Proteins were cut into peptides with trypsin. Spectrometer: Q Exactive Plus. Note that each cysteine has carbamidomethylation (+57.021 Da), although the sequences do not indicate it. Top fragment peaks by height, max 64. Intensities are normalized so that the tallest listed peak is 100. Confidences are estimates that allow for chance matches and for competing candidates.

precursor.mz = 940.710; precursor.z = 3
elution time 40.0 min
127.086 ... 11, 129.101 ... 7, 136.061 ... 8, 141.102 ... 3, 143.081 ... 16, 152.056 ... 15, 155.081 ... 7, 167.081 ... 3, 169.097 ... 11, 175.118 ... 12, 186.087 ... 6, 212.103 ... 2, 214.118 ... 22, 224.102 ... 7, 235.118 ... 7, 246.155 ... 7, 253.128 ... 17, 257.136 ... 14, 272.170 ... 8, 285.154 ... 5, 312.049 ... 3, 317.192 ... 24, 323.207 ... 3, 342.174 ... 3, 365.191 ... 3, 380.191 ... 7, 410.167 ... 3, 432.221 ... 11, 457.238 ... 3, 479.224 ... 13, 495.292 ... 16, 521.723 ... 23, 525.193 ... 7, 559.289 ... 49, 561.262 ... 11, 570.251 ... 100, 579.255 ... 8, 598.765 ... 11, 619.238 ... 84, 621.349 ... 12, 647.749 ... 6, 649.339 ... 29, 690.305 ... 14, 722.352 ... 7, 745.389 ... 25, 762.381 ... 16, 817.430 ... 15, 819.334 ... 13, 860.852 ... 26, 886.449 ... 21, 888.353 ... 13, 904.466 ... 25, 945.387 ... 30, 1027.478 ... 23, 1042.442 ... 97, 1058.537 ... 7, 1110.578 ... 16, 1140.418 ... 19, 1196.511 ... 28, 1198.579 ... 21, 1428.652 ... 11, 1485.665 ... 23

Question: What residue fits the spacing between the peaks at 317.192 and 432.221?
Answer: Taking the difference yields 115.029, in agreement with aspartate (D), residue mass 115.027.

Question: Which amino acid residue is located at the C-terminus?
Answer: R (arginine).

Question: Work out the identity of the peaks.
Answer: y1 +R 175.12; y2 +A 246.16; y3 +A 317.19; y4 +D 432.22; y5 +E 561.26; y6 +E 690.31; y10 1140.42; y11^2 +P 619.24; y12^2 +G 647.75; b2 +AA 143.08; b3 +A 214.12; b4 +A 285.15; b5 +G 342.17; b8 +LGH 649.34; b10 +PA 817.43; b11 +S 904.47; b13 +PG 1058.54; y9-98 945.39; y10-98 1042.44; y10-98^2 521.72; y11-98^2 570.25; y12-98 1196.51; y12-98^2 598.77; b11-18 886.45; b17-98 1428.65; b18-98 1485.67; a8 621.35; int PG-28 127.09; int PA-28 141.10; int PG 155.08; int PA 169.10; int PGG 212.10; int HP 235.12; int GLGH 365.19

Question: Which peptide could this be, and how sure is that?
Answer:
* AAAAGLGHPASPGGS(+79.97)EDGPPGS(+79.97)EEEDAAR	very likely

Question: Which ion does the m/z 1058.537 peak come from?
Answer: The signal at m/z 1058.537 is annotated b13: the first 13 residues (AAAAGLGHPASPG), charge 1+.